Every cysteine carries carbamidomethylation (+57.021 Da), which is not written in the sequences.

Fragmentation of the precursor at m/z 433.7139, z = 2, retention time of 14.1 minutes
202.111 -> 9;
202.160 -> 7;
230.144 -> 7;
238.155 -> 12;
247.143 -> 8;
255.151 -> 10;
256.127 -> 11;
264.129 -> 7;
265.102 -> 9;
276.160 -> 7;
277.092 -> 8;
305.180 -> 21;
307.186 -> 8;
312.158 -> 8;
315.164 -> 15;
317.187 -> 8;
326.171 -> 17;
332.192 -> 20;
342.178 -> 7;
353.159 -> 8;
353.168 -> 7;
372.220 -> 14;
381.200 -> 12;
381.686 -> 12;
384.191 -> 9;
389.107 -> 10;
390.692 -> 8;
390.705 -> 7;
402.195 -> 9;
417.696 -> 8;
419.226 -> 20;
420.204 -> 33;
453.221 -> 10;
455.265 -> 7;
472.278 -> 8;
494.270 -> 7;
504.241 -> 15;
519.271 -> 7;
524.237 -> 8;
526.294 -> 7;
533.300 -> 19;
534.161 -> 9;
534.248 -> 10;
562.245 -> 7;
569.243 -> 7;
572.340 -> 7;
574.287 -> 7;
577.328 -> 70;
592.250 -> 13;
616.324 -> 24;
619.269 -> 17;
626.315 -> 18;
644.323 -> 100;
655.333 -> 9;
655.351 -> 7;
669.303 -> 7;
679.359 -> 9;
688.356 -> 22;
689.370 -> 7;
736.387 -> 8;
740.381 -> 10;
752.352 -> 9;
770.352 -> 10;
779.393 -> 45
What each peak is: none
Best candidate: no peptide assigned

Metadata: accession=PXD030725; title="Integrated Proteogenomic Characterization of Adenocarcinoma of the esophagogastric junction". Species of origin: Homo sapiens. The sample: material: esophagogastric junction tissue. Digestion: trypsin. Spectra were acquired on autoflex.